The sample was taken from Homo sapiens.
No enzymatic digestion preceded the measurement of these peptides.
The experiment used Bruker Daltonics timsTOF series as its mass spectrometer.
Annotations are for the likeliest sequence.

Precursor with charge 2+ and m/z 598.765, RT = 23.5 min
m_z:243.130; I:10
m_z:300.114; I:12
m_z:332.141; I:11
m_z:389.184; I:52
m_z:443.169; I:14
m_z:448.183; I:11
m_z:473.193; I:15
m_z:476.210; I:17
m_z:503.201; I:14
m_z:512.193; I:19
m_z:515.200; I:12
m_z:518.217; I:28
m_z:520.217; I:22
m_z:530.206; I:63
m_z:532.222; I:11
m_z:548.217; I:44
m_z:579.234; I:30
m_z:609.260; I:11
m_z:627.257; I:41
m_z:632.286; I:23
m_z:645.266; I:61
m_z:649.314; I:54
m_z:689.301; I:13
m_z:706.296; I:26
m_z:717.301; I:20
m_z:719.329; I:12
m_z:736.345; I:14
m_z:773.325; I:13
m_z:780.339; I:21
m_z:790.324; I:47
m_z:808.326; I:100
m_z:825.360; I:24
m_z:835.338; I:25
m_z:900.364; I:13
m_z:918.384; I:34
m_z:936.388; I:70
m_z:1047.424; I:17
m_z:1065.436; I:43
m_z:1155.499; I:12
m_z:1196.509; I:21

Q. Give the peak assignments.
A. y5 (649.314) | y6 (736.345) | b3 (332.141) | b5 (548.217) | b6 (645.266) | b7 (808.326) | b8 (936.388) | b9 (1065.436) | y2-H2O (243.130) | y5-NH3 (632.286) | y6-NH3 (719.329) | b4-H2O (443.169) | b5-H2O (530.206) | b6-H2O (627.257) | b7-H2O (790.324) | b8-H2O (918.384) | b9-H2O (1047.424) | a5 (520.217) | a7 (780.339) | parent (1196.509) | PYQ internal (389.184) | SPYQ internal (476.210) | PYQE internal (518.217)

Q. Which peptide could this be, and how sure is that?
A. TETESPYQEL (99%)

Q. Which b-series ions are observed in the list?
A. b3, b5, b6, b7, b8 and b9.

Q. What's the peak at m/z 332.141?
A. At m/z 332.141: b3, corresponding to the first 3 residues (TET), charge 1+.

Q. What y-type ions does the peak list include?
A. y5 and y6.

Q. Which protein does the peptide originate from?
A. TYRO protein tyrosine kinase-binding protein (TYROBP, O43914), residues 85 to 94.